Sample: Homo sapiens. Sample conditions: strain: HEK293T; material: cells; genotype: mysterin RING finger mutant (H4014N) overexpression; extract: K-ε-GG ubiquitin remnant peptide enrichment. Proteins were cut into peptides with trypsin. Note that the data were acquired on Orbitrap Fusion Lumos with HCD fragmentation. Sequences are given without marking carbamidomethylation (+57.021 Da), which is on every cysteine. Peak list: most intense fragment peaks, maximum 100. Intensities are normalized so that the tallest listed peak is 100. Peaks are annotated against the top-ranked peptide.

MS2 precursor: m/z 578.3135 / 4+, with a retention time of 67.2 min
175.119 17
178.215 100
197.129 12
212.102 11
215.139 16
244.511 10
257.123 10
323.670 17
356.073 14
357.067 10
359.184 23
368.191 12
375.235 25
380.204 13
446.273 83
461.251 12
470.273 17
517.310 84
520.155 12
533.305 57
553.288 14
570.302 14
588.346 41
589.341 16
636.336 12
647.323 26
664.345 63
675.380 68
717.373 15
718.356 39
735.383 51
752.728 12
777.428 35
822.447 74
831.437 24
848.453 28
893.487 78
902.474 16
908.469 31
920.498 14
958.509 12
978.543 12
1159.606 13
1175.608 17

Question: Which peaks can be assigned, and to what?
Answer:
  175.119 y1
  375.235 y3
  446.273 y4
  517.310 y5
  588.346 y6
  675.380 y7
  822.447 y8
  893.487 y9
  664.345 b6
  735.383 b7
  368.191 b7++
  1175.608 b12
  908.469 y18-NH3++
  461.251 b4-NH3
  647.323 b6-NH3
  323.670 b6-H2O++
  717.373 b7-H2O
  718.356 b7-NH3
  359.184 b7-H2O++
  831.437 b8-NH3
  902.474 b9-NH3
  958.509 b10-H2O
  257.123 int AGQ

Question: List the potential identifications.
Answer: QVLHGEALAGQAK(gg)AFSAAASLR (prob. 99%)

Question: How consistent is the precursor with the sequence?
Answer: The error is +0.4 ppm relative to the theoretical m/z of 578.3133.

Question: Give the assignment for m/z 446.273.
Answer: What appears at m/z 446.273 is y4, namely the last 4 residues (ASLR), charge 1+.

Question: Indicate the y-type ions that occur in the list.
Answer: y1, y3, y4, y5, y6, y7, y8 and y9.

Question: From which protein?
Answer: Adenylyltransferase and sulfurtransferase MOCS3 (MOCS3, O95396), residues 125 to 146.